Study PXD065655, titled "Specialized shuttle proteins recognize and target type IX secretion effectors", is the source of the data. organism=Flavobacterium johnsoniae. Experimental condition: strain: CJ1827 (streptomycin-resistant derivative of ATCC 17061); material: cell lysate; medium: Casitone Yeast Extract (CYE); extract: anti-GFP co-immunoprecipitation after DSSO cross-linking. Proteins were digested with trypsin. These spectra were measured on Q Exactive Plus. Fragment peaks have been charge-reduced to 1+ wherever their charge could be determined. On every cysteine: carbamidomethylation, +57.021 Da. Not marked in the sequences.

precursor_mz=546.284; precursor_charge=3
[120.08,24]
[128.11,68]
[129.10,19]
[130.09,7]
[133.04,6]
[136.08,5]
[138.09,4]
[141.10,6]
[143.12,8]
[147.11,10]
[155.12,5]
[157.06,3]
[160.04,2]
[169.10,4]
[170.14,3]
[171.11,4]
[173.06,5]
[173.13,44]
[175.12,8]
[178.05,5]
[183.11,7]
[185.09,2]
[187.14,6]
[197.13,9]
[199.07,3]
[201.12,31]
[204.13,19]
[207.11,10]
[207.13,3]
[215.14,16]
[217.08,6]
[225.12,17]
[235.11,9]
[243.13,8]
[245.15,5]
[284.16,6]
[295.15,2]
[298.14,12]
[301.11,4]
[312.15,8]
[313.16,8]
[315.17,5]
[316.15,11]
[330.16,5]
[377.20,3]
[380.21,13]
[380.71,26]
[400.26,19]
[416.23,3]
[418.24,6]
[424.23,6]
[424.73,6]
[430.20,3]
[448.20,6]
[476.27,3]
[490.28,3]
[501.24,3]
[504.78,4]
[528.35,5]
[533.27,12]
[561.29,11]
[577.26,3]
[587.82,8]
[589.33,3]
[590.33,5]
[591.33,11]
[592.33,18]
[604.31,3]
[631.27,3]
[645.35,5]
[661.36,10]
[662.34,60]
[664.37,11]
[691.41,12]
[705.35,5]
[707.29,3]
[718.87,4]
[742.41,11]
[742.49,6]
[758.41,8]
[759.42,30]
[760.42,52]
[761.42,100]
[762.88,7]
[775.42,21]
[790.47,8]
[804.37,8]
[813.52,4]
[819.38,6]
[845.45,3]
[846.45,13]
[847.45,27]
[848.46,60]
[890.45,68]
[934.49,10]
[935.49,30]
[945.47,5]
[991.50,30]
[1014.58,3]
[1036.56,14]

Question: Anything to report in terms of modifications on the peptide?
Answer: None.

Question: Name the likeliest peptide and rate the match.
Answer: ISDFCNSATIKPVGK
Probability correct: 99%

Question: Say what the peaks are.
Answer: 147.11 y1 +K, 204.13 y2 +G, 400.26 y4 +PV, 528.35 y5 +K, 742.49 y7 +TI, 813.52 y8 +A, 587.82 y11 2+ +CNS, 661.36 y12 2+ +F, 718.87 y13 2+ +D, 201.12 b2 +IS, 316.15 b3 +D, 129.10 y1-H2O, 130.09 y1-NH3, 183.11 b2-H2O, 298.14 b3-H2O, 173.13 a2, 120.08 immonium F, 133.04 immonium C(cam)

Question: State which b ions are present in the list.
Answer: b2 and b3.

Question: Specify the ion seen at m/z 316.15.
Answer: The ion at m/z 316.15 is b3, corresponding to the first 3 residues (ISD), charge 1+.